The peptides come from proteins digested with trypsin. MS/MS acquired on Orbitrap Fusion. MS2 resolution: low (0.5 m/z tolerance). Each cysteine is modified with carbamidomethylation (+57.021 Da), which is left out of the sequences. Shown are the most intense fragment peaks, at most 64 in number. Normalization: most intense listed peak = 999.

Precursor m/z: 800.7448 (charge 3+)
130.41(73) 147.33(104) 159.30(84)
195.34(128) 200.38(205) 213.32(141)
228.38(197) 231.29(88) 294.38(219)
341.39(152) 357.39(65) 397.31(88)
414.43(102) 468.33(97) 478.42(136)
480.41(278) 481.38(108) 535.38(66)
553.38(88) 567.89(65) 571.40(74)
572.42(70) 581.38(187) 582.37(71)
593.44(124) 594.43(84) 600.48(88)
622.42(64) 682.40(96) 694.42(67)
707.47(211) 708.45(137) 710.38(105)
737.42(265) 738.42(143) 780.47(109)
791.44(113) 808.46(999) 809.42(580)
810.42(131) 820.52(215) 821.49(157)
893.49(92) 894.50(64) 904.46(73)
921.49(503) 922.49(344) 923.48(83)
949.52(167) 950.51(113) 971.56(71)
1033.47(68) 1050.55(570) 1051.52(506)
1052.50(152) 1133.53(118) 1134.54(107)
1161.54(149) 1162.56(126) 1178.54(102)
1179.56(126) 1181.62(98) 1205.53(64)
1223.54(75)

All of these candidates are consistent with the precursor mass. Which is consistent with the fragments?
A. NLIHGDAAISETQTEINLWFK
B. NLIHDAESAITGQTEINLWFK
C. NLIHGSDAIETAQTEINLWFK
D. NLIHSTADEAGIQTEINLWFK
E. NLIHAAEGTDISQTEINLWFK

The answer is NLIHGSDAIETAQTEINLWFK, option C.

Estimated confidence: firm
Matched peaks: 808.46 b8, 809.42 b8 M+1, 1050.55 y8 or b10, 921.49 b9, 922.49 b9 M+1, 480.41 y3, 737.42 b7, 294.38 y2, 820.52 y6, 707.47 y5, 228.38 b2, 949.52 y7, 341.39 b3, 738.42 b7 M+1, 478.42 b4, 593.44 y4, 950.51 y7 M+1, 780.47 a8, 481.38 y3 M+1, 147.33 y1, 1178.54 y9, 159.30 Imm-W, 535.38 b5, 1205.53 b12-NH3, 622.42 b6